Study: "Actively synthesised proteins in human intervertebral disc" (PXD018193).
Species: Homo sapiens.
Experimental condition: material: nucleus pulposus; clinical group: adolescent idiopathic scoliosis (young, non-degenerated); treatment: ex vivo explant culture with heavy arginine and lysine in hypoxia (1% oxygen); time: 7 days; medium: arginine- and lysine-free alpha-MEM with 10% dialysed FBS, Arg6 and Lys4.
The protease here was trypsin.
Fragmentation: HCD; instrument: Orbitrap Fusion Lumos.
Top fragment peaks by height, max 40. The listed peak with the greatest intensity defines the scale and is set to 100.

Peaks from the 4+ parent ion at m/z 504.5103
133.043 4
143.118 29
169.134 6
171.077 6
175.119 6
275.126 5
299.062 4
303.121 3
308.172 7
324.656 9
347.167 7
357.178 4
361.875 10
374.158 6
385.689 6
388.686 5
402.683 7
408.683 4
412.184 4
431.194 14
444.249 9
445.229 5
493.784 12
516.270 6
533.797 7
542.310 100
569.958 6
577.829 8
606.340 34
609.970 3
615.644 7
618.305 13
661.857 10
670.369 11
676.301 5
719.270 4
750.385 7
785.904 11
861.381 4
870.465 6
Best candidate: (cam)-LHHAC(cam)QGAPVLRPSVC(cam)R (0.80) / LH(cam)HAC(cam)QGAPVLRPSVC(cam)R (0.10)
Source protein: Fibroblast growth factor-binding protein 2 (FGFBP2, Q9BYJ0) | Position in protein: 102-118 | Protein's organism: Homo sapiens | Precursor neutral mass: 2014.012 Da
Peaks accounted for (best match):
133.043 4 imm(C(cam))
143.118 29 a1
169.134 6 unknown
171.077 6 unknown
175.119 6 y1
275.126 5 internal HH
299.062 4 unknown
303.121 3 unknown
308.172 7 b2
324.656 9 unknown
347.167 7 unknown
357.178 4 unknown
361.875 10 y9^3
374.158 6 unknown
385.689 6 unknown
388.686 5 unknown
402.683 7 b6^2
408.683 4 unknown
412.184 4 unknown
431.194 14 b7^2
444.249 9 y7^2
445.229 5 b3
493.784 12 y8^2
516.270 6 b4
533.797 7 y9-NH3^2
542.310 100 y9^2
569.958 6 y15^3
577.829 8 y10^2
606.340 34 y11^2
609.970 3 unknown
615.644 7 y16^3
618.305 13 y5
661.857 10 y12-NH3^2
670.369 11 y12^2
676.301 5 b5
719.270 4 unknown
750.385 7 y13^2
785.904 11 y14^2
861.381 4 b7
870.465 6 y7-NH3